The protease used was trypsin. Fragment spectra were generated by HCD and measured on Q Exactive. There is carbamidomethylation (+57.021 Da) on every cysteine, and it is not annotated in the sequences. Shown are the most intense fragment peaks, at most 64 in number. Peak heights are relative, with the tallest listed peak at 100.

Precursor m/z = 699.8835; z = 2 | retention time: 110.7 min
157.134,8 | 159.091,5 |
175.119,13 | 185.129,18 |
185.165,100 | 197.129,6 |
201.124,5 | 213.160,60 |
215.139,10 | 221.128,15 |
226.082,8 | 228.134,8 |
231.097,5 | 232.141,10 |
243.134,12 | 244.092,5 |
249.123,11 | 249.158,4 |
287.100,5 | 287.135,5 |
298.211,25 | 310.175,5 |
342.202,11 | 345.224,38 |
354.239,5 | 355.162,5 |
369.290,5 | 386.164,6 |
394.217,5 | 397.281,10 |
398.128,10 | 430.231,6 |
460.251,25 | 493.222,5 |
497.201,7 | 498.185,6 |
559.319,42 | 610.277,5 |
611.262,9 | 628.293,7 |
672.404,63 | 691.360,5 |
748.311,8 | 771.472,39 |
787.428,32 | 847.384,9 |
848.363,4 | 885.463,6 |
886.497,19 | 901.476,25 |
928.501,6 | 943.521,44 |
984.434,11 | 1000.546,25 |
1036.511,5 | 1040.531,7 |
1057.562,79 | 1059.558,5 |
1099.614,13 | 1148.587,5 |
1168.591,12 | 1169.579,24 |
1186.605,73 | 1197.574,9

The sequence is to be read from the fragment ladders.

Neutral precursor mass: 1397.752 Da, from m/z 699.8835 at charge 2+.

y ions in order from the C-terminus, measured from water plus a proton (19.018):
y1 175.119: +156.101 = R
y2 232.141: +57.022 = G
y3 345.224: +113.083 = L/I
y4 460.251: +115.027 = D
y5 559.319: +99.068 = V
y6 672.404: +113.085 = L/I
y7 771.472: +99.068 = V
y8 886.497: +115.025 = D
y9 943.521: +57.024 = G
y10 1057.562: +114.041 = N
y11 1186.605: +129.043 = E
Final y -> MH+: 212.15 = a gap consistent with L/I + V

The b series goes from the N-terminus, and its starting value is a proton (1.007):
b2 213.160: +212.153 = a gap consistent with L/I + V
b3 342.202: +129.042 = E
b(n) 628.293: +286.091 = an unresolved gap

Sequence with mass gaps: {212.153}ENGDVLVDLGR. Leu and Ile weigh the same, so both are written L.

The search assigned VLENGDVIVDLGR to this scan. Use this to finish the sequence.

VL weighs 212.152, for the gap of 212.153.
Peptide mass: 1397.751 Da (calculated).

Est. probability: 99%
Fragment annotation:
175.119,y1
185.165,a2
213.160,b2
215.139,int(LE-28)
226.082,int(EN-18)
232.141,y2
243.134,int(LE)
244.092,int(EN)
287.100,int(NGD)
342.202,b3
345.224,y3
386.164,int(NGDV)
460.251,y4
559.319,y5
610.277,b6-18
611.262,b6-17
628.293,b6
672.404,y6
771.472,y7
886.497,y8
943.521,y9
1040.531,y10-17
1057.562,y10
1168.591,y11-18
1169.579,y11-17
1186.605,y11
Apparently also in the isolation window: ALIVVNPEVSSIR, charge 2, m/z 698.91; its peaks: b2 185.129, b3 298.211, b4 397.281, y7 787.428, y8 901.476, y9 1000.546, y10 1099.614